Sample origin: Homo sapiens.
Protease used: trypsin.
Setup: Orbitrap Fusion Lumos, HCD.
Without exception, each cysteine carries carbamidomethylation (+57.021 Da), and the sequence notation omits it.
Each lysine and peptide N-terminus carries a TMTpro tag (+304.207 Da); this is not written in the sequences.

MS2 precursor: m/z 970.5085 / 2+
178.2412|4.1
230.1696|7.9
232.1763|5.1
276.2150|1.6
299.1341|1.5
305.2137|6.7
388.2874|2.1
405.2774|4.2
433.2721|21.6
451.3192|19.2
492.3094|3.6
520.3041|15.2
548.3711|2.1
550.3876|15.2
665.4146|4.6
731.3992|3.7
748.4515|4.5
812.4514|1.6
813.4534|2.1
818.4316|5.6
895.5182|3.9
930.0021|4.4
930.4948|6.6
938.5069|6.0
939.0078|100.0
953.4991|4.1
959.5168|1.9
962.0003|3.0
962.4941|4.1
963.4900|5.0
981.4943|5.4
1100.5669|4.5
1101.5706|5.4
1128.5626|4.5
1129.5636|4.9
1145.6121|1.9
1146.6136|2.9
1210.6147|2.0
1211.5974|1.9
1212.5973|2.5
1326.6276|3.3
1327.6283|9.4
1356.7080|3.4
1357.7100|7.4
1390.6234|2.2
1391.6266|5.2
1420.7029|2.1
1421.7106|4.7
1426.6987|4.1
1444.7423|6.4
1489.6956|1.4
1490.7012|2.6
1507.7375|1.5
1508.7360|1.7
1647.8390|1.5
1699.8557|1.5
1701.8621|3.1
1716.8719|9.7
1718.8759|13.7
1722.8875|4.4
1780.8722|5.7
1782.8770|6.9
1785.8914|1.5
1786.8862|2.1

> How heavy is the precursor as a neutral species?
1939.002 Da [(m/z − 1.00728) × 2].

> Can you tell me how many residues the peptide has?
Its length is 11 residues.

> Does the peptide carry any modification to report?
Yes. On the peptide: oxidation on M8.

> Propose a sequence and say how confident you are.
QSPNSYFM(ox)DVK (confident, 99%)

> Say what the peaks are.
299.1341 SPN internal, 305.2137 whole tag, 405.2774 a1, 433.2721 b1, 451.3192 y1, 492.3094 a2, 520.3041 b2, 550.3876 y2, 665.4146 y3, 731.3992 b4, 748.4515 y4-CH4SO, 812.4514 y4, 818.4316 b5, 895.5182 y5-CH4SO, 938.5069 prec-CH4SO^2, 953.4991 a6, 959.5168 y5, 962.0003 prec-NH3^2, 962.4941 prec-NH3^2 isotope, 963.4900 b6-H2O, 981.4943 b6, 1100.5669 a7, 1101.5706 a7 isotope, 1128.5626 b7, 1129.5636 b7 isotope, 1145.6121 y7-CH4SO, 1211.5974 b8-CH4SO, 1212.5973 b8-CH4SO isotope, 1326.6276 b9-CH4SO, 1356.7080 y9-CH4SO, 1390.6234 b9, 1420.7029 y9, 1489.6956 b10, 1490.7012 y10-NH3, 1507.7375 y10, 1508.7360 y10 isotope

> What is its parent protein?
Small ribosomal subunit protein eS27 (RPS27, P42677), residues 26 to 36 (not unique: other genes encoding it, 1).

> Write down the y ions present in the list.
y1, y2, y3, y4, y5, y9 and y10.

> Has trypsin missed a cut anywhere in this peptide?
There are none.